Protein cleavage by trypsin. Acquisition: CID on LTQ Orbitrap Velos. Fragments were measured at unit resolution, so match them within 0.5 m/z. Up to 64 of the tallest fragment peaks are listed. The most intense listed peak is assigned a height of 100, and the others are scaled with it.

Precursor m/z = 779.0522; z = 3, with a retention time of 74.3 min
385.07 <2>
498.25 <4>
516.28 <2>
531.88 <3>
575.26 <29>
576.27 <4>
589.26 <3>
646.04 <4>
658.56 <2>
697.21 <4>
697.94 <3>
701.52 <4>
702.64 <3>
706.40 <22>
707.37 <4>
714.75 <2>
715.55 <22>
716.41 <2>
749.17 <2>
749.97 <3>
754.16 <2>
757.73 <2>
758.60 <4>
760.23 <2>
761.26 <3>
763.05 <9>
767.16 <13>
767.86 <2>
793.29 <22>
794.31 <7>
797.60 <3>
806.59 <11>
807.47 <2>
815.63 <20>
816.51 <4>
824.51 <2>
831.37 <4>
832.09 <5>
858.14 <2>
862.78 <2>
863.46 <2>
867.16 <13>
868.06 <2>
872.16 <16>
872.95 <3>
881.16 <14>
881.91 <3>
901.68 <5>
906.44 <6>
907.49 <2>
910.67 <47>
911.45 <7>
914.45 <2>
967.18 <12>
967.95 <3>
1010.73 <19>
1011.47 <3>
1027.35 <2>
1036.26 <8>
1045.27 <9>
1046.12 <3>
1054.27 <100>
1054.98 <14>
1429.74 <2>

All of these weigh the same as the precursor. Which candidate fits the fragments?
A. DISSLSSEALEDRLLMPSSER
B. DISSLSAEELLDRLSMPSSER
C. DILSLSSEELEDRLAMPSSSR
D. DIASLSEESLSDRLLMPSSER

B, peptide DISSLSAEELLDRLSMPSSER. Matched b and y ion counts: 12 for A, 21 for B, 3 for C and 10 for D.

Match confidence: firm, 99%
Fragment annotation: 385.07 b4-H2O, 498.25 b5-H2O, 516.28 b5, 531.88 y9++, 575.26 y5, 576.27 y5 isotope, 589.26 y10++, 646.04 y11++, 706.40 y6, 707.37 y6 isotope, 715.55 b13++, 763.05 b14-H2O++, 767.16 y13++, 793.29 y7, 794.31 y7 isotope, 806.59 b15-H2O++, 815.63 b15++, 831.37 y14++, 867.16 y15++, 872.16 b16-H2O++, 881.16 b16++, 906.44 y8, 907.49 y8 isotope, 910.67 y16++, 967.18 y17++, 1010.73 y18++, 1054.27 y19++, 1429.74 b13